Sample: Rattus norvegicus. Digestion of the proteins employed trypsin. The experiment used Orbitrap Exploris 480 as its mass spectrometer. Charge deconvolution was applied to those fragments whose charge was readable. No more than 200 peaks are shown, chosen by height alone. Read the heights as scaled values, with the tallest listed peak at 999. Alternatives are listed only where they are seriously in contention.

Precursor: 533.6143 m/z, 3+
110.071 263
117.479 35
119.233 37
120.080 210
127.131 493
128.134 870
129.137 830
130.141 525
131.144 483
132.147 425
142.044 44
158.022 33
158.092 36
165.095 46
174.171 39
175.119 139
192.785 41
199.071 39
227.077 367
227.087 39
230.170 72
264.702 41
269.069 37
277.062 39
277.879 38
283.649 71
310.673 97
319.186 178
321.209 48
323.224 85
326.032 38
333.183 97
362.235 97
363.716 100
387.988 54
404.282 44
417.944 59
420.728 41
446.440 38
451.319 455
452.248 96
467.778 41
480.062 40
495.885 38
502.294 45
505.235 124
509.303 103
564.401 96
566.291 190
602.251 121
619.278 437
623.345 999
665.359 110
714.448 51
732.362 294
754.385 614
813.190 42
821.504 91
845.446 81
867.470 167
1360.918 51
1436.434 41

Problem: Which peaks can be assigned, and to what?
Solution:
175.119	y1 +R
505.235	y5
619.278	y6 +N
732.362	y7 +I
845.446	y8 +L
362.235	b1 +(tmtpro)-G
509.303	b2 +F
623.345	b3 +N
754.385	b4 +M
867.470	b5 +L
158.092	y1-NH3
602.251	y6-NH3
120.080	imm. F
127.131	reporter
128.134	reporter
129.137	reporter
130.141	reporter
131.144	reporter
132.147	reporter

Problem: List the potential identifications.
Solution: (tmtpro)-GFNMLINGGSER (99%)

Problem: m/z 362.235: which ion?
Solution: The identity of the m/z 362.235 peak is b1: the first residue (G), charge 1+.

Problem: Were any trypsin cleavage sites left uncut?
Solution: None present.

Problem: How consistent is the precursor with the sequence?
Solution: Error in ppm: +0.2 (calculated m/z 533.6142).

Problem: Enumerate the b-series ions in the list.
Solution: b1, b2, b3, b4 and b5.